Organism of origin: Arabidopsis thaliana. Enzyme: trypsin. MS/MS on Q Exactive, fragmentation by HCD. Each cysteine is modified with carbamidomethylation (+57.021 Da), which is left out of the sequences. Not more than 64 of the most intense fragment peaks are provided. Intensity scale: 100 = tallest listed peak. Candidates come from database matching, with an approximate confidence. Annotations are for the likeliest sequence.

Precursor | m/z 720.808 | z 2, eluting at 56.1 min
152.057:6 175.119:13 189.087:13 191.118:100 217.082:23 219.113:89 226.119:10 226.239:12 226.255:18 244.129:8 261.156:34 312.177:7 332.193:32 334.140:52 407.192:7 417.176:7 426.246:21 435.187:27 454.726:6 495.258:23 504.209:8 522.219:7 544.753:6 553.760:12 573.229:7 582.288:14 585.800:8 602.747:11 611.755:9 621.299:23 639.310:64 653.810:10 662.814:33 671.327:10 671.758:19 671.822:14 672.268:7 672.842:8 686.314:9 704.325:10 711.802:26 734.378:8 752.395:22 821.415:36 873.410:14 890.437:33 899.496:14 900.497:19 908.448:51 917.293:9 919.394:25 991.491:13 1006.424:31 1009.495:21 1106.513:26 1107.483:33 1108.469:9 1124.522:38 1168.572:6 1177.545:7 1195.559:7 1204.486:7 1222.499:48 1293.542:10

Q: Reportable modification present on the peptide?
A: Yes, the following: phosphorylation on S6.

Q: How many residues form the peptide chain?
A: Residue count: 13.

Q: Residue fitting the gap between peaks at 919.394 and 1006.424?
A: A difference of 87.030 is observed; it matches serine (S), residue mass 87.032.

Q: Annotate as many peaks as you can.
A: y2 +NK 261.156 | y3 +A 332.193 | y4 +Y 495.258 | y5 +S 582.288 | y6 +G 639.310 | y7 +L 752.395 | y8 +S(+79.97) 919.394 | y9 +S 1006.424 | y11 +DT 1222.499 | y11++ 611.755 | y12 +A 1293.542 | b2 +FA 219.113 | b3 +D 334.140 | b4 +T 435.187 | b5 +S 522.219 | y2-NH3 244.129 | y6-H2O 621.299 | y7-H2O 734.378 | y8-H3PO4 821.415 | y9-H3PO4 908.448 | y9-H3PO4++ 454.726 | y10-H3PO4 1009.495 | y11-H3PO4 1124.522 | y11-H2O 1204.486 | y11-H2O++ 602.747 | y12-H3PO4 1195.559 | b4-H2O 417.176 | b5-H2O 504.209 | b7-H3PO4 704.325 | a2 191.118 | a4 407.192 | p-H3PO4++ 671.822 | p-H2O++ 711.802 | TS internal 189.087 | DT internal 217.082

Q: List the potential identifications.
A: FADTSS(+79.97)LGSYANK
Reliability: 99%

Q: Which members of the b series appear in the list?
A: b2, b3, b4 and b5.

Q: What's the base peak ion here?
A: The ion a2 accounts for m/z 191.118: the first 2 residues (FA), charge 1+, minus CO.